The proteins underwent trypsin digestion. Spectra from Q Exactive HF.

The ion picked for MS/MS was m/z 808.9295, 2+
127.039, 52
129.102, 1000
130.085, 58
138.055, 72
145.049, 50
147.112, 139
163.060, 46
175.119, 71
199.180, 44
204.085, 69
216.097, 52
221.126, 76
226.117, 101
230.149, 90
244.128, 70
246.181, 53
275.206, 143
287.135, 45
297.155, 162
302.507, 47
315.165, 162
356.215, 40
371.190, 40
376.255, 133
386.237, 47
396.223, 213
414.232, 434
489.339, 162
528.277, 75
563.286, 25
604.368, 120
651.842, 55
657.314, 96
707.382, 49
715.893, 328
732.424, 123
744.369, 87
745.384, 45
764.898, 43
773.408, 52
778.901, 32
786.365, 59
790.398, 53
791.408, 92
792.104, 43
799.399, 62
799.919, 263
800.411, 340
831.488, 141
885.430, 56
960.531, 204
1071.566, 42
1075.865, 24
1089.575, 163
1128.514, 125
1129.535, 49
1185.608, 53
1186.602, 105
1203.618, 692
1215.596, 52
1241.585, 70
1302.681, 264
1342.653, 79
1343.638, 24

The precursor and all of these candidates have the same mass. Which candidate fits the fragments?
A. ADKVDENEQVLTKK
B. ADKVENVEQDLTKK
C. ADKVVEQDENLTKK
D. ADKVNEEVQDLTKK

D

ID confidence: 99%
Peak labels:
  147.112 y1
  275.206 y2
  376.255 y3
  489.339 y4
  604.368 y5
  732.424 y6
  831.488 y7
  960.531 y8
  1089.575 y9
  1203.618 y10
  1302.681 y11
  651.842 y11^2
  715.893 y12^2
  773.408 y13^2
  315.165 b3
  414.232 b4
  528.277 b5
  657.314 b6
  786.365 b7
  885.430 b8
  1128.514 b10
  1241.585 b11
  1342.653 b12
  129.102 y1-18
  130.085 y1-17
  1071.566 y9-18
  1185.608 y10-18
  1186.602 y10-17
  707.382 y12-17^2
  764.898 y13-17^2
  297.155 b3-18
  396.223 b4-18
  386.237 a4
  799.919 prec-18^2
  800.411 prec-17^2
  230.149 int(TK)
  244.128 int(DK)